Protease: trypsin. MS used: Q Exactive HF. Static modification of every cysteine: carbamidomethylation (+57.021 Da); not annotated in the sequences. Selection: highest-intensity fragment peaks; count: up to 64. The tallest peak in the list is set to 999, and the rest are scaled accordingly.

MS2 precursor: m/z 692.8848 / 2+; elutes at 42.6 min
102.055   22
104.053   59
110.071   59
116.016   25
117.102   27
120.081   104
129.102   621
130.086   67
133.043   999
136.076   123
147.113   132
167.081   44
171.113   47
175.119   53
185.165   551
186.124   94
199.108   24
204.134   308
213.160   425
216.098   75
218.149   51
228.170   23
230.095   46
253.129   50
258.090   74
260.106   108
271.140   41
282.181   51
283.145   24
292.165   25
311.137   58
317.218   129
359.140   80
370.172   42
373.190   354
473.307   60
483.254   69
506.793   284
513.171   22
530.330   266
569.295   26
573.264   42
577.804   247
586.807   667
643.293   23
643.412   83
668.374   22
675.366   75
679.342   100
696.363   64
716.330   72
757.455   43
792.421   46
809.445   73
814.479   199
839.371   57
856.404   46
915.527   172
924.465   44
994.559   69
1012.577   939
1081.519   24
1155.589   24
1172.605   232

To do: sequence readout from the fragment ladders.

With m/z 692.8848 and charge 2+, the precursor has a neutral mass of 1383.755 Da.

y series, C-terminal end first, starting from the mass of water plus a proton (19.018):
y1 147.113: +128.095 = K
y2 204.134: +57.021 = G
y3 317.218: +113.084 = L/I
y ion 473.307: +156.089 = a gap that may be R, or G + V (this step gives no order)
y ion 530.330: +57.023 = G
y ion 643.412: +113.082 = L/I
y ion 757.455: +114.043 = N
y ion 814.479: +57.024 = G
y ion 915.527: +101.048 = T
y ion 1012.577: +97.050 = P
y ion 1172.605: +160.028 = C(+57.02)
MH+ minus the last y ion: 212.16 = a gap that may be L/I + V (this step gives no order)

Take a proton (1.007) as the start and read the b series from the N-terminus:
b2 213.160: +212.153 = a gap that may be L/I + V (this step gives no order)
b3 373.190: +160.030 = C(+57.02)

Sequence with mass gaps: [212.153]CPTGNLG[156.089]LGK. Mass does not tell L from I, so L stands for either.

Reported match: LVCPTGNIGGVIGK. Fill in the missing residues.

LV weighs 212.152, for the gap of 212.153.
GV weighs 156.090, for the gap of 156.089.
Calculated mass 1383.754 Da; observed 1383.755 Da.

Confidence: 0.99
Assignments:
147.113 y1
204.134 y2
317.218 y3
473.307 y5
530.330 y6
643.412 y7
757.455 y8
814.479 y9
915.527 y10
1012.577 y11
506.793 y11 2+
1172.605 y12
586.807 y12 2+
213.160 b2
373.190 b3
129.102 y1-H2O
130.086 y1-NH3
186.124 y2-H2O
994.559 y11-H2O
1155.589 y12-NH3
577.804 y12-H2O 2+
185.165 a2
171.113 internal-IG
199.108 internal-PT
230.095 internal-CP-CO
258.090 internal-CP
260.106 internal-VC
359.140 internal-CPT
370.172 internal-PTGN
483.254 internal-PTGNI
133.043 immonium C(cam)